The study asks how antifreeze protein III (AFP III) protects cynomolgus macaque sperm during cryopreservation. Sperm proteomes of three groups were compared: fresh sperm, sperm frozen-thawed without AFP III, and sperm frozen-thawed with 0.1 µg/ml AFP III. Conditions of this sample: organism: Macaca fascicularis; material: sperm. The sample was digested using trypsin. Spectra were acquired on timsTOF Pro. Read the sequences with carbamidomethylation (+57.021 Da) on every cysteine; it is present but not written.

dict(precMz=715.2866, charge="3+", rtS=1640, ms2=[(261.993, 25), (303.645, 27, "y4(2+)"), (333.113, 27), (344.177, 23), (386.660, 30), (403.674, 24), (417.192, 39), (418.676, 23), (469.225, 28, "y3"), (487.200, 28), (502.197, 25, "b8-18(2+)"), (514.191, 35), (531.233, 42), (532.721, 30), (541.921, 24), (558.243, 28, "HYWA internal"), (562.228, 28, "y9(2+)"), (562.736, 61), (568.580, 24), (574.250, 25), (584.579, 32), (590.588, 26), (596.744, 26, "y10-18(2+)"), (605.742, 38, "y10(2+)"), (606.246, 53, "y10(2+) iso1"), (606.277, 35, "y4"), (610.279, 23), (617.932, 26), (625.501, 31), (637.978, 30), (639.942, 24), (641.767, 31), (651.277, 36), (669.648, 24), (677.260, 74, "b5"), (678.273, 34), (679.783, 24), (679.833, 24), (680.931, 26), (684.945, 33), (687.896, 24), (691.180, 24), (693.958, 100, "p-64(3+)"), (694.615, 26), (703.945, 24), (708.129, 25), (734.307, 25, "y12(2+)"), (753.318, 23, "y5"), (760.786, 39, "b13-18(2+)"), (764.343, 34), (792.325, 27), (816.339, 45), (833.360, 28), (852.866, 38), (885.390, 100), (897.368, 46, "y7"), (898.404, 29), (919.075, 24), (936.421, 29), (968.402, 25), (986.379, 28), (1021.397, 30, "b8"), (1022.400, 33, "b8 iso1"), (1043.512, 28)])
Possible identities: {"DNFHYWASPEGSM(ox)HFM(ox)R": "probable"}
PTMs: oxidation on M13 and oxidation on M16; Calculated monoisotopic mass: 2142.8676 Da; Precursor mass error: -13.8 ppm; Cleavages seen: 7 of 16; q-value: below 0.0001; Order taken from the database: D1-Y5, W6-A7, P9-E10, G11-S12, F15-R17